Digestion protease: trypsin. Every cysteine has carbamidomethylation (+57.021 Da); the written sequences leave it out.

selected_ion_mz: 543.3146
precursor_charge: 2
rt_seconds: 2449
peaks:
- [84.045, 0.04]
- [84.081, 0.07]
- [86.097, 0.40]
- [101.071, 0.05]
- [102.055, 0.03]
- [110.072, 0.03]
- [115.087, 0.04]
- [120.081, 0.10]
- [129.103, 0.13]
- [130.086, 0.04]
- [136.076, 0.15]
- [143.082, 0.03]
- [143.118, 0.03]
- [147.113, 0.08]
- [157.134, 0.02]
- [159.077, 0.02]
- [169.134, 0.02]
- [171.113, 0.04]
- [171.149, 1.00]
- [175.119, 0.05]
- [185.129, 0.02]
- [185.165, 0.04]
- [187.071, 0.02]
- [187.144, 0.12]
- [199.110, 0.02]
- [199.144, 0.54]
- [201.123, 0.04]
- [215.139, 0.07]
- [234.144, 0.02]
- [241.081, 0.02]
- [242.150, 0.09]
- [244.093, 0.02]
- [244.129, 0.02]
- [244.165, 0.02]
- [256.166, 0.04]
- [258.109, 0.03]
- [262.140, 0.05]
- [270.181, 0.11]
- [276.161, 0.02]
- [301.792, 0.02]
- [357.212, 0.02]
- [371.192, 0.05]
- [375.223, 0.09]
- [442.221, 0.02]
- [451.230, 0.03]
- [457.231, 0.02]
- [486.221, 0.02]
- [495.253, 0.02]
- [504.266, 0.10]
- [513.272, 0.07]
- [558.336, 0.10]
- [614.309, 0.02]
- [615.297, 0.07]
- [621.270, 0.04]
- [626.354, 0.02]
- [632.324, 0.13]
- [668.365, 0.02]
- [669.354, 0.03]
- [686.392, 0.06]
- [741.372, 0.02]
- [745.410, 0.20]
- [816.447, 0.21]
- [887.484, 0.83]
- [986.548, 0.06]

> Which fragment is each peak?
147.113 y1 +K; 262.140 y2 +D; 375.223 y3 +L; 504.266 y4 +E; 632.324 y5 +Q; 745.410 y6 +L; 816.447 y7 +A; 887.484 y8 +A; 986.548 y9 +V; 199.144 b2 +VV; 270.181 b3 +A; 129.103 y1-H2O; 130.086 y1-NH3; 244.129 y2-H2O; 357.212 y3-H2O; 614.309 y5-H2O; 615.297 y5-NH3; 171.149 a2; 115.087 internal AA-CO; 143.082 internal AA; 143.118 internal VA-CO; 157.134 internal AL-CO; 171.113 internal VA; 185.129 internal AL; 242.150 internal LQ; 256.166 internal AAL; 258.109 internal QE; 371.192 internal LQE; 486.221 internal QELD; 84.045 imm(E-H2O); 84.081 imm(K-NH3); 86.097 imm(L/I); 101.071 imm(Q); 102.055 imm(E)

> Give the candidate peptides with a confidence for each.
  VVAALQELDK [almost certain]

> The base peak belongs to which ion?
m/z 171.149 is due to a2, that is, the first 2 residues (VV), charge 1+, minus CO.